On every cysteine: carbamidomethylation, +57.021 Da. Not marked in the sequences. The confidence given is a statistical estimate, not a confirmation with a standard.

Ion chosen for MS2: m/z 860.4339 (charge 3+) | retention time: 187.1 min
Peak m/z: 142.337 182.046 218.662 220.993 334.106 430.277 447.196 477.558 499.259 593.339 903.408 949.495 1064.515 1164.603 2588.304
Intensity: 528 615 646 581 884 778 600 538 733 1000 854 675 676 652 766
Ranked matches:
  DM[Oxidation]ALEDVLIVTAEVDENLYLAAR [strong, 90%]
Modified residues: oxidation on M2 | Chemical formula: C112H183N27O40S | Mass error: -1.5 ppm | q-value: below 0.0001 | Neutral mass: 2578.280 Da
Identified fragments:
334.11  b3
430.28  y4
447.20  b4
593.34  y5
903.41  b8
949.50  y8

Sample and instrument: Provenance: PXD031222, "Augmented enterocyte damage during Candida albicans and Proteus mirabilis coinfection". The study covers Candida albicans and Proteus mirabilis HI4320. Sample details: strain: HI4320; medium: KBM cell culture medium; treatment: none (unconditioned medium); time: 5 h. The proteins underwent trypsin digestion. Analysis was carried out on Q Exactive HF.